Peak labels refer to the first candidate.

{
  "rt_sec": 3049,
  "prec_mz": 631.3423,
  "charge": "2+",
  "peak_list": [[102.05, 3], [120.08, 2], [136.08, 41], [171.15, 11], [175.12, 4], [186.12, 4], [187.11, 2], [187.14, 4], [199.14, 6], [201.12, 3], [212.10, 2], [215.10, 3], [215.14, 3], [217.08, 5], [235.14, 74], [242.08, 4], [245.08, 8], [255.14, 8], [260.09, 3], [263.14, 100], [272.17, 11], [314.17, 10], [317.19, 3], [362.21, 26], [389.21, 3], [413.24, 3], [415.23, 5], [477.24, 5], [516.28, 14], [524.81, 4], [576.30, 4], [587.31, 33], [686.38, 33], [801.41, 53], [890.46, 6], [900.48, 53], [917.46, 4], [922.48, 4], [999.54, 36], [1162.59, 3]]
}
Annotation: 175.12 [y1 +R], 272.17 [y2 +P], 415.23 [y3 +E[+14.0157]], 516.28 [y4 +T], 587.31 [y5 +A], 686.38 [y6 +V], 801.41 [y7 +D], 900.48 [y8 +V], 999.54 [y9 +V], 263.14 [b2 +VY], 362.21 [b3 +V], 576.30 [b5 +VD], 255.14 [y2-NH3], 235.14 [a2], 171.15 [int. VV-CO], 187.11 [int. VD-CO], 199.14 [int. VV], 215.10 [int. VD], 314.17 [int. VVD], 413.24 [int. VVDV], 477.24 [int. YVVD], 136.08 [imm. Y]
Possible identities:
  VYVVDVATE[+14.0157]PR	90%
Modifications: methylation on E9
Theoretical neutral mass: 1260.6714 Da
Error: -1.1 ppm
Intensity explained: 89%
Bonds covered: 9 of 10
Neutral mass: 1260.670 Da
Stretches of unproven order: V1-Y2

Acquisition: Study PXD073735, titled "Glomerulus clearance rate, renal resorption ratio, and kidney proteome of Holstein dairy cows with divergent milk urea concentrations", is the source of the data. organism=Bos taurus. Sample conditions: strain: German Holstein; material: kidney cortex and medulla; medium: total mixed ration, 15% crude protein. The protease used was trypsin. Measurements were performed with Q Exactive HF as the instrument.